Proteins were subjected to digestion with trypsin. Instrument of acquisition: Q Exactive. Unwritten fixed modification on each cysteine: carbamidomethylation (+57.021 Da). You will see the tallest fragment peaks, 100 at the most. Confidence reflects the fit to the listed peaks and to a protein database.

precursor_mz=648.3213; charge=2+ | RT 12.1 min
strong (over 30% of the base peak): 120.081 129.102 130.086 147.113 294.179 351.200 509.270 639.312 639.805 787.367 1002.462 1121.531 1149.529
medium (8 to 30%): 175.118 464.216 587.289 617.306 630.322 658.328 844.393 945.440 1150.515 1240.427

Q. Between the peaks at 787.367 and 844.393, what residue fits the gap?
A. The gap amounts to 57.026; the matching residue is glycine (G) at residue mass 57.021.

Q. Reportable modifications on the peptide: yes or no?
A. No, none.

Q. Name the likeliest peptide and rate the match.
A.
#1 RGSASGAAEGTGFK 99%

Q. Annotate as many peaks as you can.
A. y1 +K 147.113 | y2 +F 294.179 | y3 +G 351.200 | y5 +GT 509.270 | b7 587.289 | b8 +A 658.328 | b9 +E 787.367 | b10 +G 844.393 | b11 +T 945.440 | b12 +G 1002.462 | b13 +F 1149.529 | y1-H2O 129.102 | y1-NH3 130.086 | y13-H2O 1121.531 | b11-H2O++ 464.216 | precursor-H2O++ 639.312 | precursor-NH3++ 639.805 | immonium F 120.081

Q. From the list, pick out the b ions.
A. b7, b8, b9, b10, b11, b12 and b13.